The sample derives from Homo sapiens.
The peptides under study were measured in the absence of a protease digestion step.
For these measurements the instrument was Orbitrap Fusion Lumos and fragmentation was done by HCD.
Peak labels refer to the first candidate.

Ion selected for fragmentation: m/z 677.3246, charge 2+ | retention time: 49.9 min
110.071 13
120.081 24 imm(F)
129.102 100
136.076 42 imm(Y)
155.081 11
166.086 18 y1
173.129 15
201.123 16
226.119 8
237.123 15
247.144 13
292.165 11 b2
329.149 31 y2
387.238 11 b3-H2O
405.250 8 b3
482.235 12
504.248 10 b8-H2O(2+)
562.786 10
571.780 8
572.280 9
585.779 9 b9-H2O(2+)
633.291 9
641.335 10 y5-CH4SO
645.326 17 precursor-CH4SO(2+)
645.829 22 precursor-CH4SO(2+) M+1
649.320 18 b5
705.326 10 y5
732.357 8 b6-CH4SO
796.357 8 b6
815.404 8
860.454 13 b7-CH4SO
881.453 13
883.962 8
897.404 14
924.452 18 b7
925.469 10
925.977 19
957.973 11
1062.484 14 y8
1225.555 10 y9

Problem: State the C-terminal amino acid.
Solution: That is phenylalanine (F).

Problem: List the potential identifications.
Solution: KYLEDM[+15.9949]KTYF
Reliability: very strong, 99%